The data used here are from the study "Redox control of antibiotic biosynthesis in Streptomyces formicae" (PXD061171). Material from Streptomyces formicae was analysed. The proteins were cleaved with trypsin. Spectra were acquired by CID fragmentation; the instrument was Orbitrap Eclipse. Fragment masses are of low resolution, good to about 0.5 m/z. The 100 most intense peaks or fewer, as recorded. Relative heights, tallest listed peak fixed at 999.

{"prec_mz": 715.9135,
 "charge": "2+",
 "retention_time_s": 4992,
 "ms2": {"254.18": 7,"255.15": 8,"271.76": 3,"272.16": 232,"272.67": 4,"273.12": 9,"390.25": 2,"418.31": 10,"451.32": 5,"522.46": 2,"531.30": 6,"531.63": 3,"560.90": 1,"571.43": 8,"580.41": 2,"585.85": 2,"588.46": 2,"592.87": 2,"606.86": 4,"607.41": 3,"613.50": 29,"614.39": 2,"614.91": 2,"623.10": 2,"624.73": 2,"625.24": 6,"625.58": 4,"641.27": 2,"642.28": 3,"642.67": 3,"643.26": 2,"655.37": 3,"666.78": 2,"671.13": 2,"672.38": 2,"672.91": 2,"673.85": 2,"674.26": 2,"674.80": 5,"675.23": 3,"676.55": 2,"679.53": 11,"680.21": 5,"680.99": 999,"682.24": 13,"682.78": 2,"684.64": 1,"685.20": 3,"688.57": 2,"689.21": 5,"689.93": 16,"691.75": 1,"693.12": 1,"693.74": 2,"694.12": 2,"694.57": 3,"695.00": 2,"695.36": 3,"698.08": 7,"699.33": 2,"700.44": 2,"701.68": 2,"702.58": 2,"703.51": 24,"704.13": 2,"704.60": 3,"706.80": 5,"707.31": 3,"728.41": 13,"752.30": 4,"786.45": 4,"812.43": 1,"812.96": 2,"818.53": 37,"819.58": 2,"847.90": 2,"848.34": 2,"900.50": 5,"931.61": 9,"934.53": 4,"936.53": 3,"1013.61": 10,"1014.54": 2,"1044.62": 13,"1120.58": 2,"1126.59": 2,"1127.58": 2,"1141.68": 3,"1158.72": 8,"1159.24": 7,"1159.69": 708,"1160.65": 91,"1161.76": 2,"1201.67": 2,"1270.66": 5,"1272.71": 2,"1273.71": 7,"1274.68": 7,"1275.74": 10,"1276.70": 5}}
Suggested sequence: (+304.21)-LLGDDLIDPR
Match probability: 0.99
Modifications: a TMTpro tag on the N-terminus | Chemical formula: C57[13C]7H108N14[15N]2O20 | Monoisotopic mass: 1429.8101 Da | Error: +1.6 ppm | Share of listed intensity explained: 45% | Bonds covered: 3 of 9 | Precursor neutral mass: 1429.812 Da | Residues the ladder does not order: L1-D4, L6-D8, P9-R10
Identified fragments: y2 (272.16) | y5 (613.50) | y5 isotope (614.39) | b4 (703.51) | b5 (818.53) | b5 isotope (819.58) | b8 (1159.69) | b8 isotope (1160.65)